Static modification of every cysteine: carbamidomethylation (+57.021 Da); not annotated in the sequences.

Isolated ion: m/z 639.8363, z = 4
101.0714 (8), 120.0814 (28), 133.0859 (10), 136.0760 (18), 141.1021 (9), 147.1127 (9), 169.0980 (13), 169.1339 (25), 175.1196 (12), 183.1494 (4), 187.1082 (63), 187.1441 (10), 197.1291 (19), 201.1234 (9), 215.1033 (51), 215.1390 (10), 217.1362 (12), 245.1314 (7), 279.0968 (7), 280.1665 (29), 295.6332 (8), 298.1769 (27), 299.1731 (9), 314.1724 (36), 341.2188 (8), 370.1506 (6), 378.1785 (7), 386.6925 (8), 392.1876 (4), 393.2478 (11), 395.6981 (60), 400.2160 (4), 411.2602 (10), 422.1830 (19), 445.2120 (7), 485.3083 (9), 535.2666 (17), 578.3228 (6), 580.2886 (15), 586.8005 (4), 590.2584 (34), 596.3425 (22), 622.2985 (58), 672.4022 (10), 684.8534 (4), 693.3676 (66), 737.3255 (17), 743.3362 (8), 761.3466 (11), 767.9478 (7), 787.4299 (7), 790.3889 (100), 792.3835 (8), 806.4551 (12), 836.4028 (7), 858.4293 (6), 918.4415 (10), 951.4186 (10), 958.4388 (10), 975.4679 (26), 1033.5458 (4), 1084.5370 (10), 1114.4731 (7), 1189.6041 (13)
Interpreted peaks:
101.0714  imm(Q)
141.1021  int(PA-CO)
169.0980  int(PA)
169.1339  int(PV-CO)
175.1196  y1
187.1082  a2
187.1441  int(TL-CO)
197.1291  int(PV)
201.1234  int(LS)
215.1033  b2
215.1390  int(TL)
280.1665  int(SPL-H2O)
298.1769  int(SPL)
299.1731  int(LGQ)
314.1724  b3
386.6925  y7-H2O++
395.6981  y7++
411.2602  int(PLSL)
422.1830  y3
445.2120  b4
535.2666  y4
596.3425  int(PVTLGQ)
622.2985  y5
684.8534  y13-NH3++
693.3676  y13++
743.3362  b7-H2O
761.3466  b7
790.3889  y7
918.4415  y8
958.4388  y9-NH3
975.4679  y9
1189.6041  y11
Best candidate: DVVMTQSPLSLPVTLGQPASISCR 0.99
Modifications: only the fixed ones; Calculated mass: 2555.3087 Da; Error: +2.9 ppm; Backbone bonds with an ion: 13 of 23; Precursor neutral mass: 2555.316 Da; Stretches of unproven order: D1-V2, T5-S7, P8-L11, P12-V13, T14-L15, P18-A19, S22-C23

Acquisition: Material from Homo sapiens was analysed. Acquired with HCD fragmentation.